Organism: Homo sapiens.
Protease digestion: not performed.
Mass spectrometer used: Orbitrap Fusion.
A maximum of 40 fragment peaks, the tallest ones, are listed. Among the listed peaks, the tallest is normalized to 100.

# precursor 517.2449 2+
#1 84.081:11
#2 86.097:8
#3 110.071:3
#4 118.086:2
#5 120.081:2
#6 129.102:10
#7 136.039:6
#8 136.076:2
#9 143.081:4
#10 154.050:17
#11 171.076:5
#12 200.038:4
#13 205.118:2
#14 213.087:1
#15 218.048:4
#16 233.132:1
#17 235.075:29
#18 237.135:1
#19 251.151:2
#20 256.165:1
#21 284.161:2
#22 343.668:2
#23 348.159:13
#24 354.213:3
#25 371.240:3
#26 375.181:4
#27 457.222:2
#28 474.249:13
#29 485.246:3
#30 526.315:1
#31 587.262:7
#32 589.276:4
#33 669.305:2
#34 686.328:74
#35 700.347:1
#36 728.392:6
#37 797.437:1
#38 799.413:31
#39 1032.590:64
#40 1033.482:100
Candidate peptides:
#1 SM(ox)LPDCPRV (confident, 99%)
Modifications: oxidation on M2 | Monoisotopic mass: 1032.4732 Da | Precursor mass error: +1.9 ppm | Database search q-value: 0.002 | Measured neutral mass: 1032.475 Da | Residues the ladder does not order: S1-M2, P7-R8
Assignments:
#1 84.081:11 none
#2 86.097:8 imm(L/I)
#3 110.071:3 none
#4 118.086:2 y1
#5 120.081:2 none
#6 129.102:10 none
#7 136.039:6 none
#8 136.076:2 none
#9 143.081:4 none
#10 154.050:17 none
#11 171.076:5 b2-64
#12 200.038:4 none
#13 205.118:2 none
#14 213.087:1 PD internal
#15 218.048:4 none
#16 233.132:1 none
#17 235.075:29 b2
#18 237.135:1 none
#19 251.151:2 none
#20 256.165:1 none
#21 284.161:2 b3-64
#22 343.668:2 y6(2+)
#23 348.159:13 b3
#24 354.213:3 y3-17
#25 371.240:3 y3
#26 375.181:4 none
#27 457.222:2 y4-17
#28 474.249:13 y4
#29 485.246:3 prec-64(2+)
#30 526.315:1 none
#31 587.262:7 none
#32 589.276:4 y5
#33 669.305:2 y6-17
#34 686.328:74 y6
#35 700.347:1 none
#36 728.392:6 none
#37 797.437:1 none
#38 799.413:31 y7
#39 1032.590:64 none
#40 1033.482:100 prec